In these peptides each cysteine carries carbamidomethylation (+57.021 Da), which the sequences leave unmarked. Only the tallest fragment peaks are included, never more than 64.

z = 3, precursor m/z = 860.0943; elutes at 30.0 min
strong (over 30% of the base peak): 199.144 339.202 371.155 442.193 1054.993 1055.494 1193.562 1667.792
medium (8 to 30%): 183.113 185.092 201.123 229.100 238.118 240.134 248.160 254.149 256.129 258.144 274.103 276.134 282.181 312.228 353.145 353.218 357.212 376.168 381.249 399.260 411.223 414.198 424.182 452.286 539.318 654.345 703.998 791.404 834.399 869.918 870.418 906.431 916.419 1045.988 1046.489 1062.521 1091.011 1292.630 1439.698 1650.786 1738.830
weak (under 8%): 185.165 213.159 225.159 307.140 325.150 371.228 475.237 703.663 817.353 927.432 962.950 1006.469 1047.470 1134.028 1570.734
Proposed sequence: VVISAPSADAPMFVMGVN(deam)HDKYTK - 0.99
Chemical formula: C115H180N28O35S2
Calculated mass: 2577.2607 Da
Mass error: +0.1 ppm
Share of listed intensity explained: 73%
Cleavages seen: 19 of 23
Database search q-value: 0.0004
Source protein: Glyceraldehyde-3-phosphate dehydrogenase (Cthe_0137, A3DBP9)
Residues: 118-141
Neutral mass: 2577.261 Da
Residues whose order the peaks leave open: S7-A8, G16-V17, T23-K24
Fragment assignments:
199.144 → b_2+
1055.494 → y_19++ isotope
371.155 → internal PSAD
1667.792 → y_14+
1054.993 → y_19++
442.193 → internal PSADA
1193.562 → y_10+
791.404 → y_6+
1062.521 → y_9+
183.113 → internal IS-H2O
381.249 → b_4-H2O+
834.399 → y_14++
539.318 → y_4+
1292.630 → y_11+
238.118 → internal SAP-H2O
906.431 → y_7+
312.228 → b_3+
411.223 → y_3+
870.418 → y_15++ isotope
185.092 → internal PS
1046.489 → y_19-H2O++ isotope
1439.698 → y_12+
869.918 → y_15++
376.168 → internal PMF
256.129 → internal SAP
201.123 → internal IS
452.286 → b_5-H2O+
399.260 → b_4+
654.345 → y_5+
1738.830 → y_15+
248.160 → y_2+
229.100 → internal PM
274.103 → internal SAD
1045.988 → y_19-H2O++
185.165 → internal VI-CO
371.228 → internal VISA
475.237 → internal PMFV
1006.469 → y_18++
1134.028 → y_21++
1570.734 → y_13+
213.159 → internal VI
927.432 → y_16++

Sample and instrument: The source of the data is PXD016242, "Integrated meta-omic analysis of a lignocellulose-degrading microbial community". Recorded for this sample: organism: SEM1b microbial consortium (Ruminiclostridium thermocellum, Coprothermobacter proteolyticus, Methanothermobacter thermautotrophicus and others); material: cells from culture; medium: spruce cellulose medium; time: 13 h. Digestion was done with trypsin. Fragmentation by HCD; spectra measured on Q Exactive.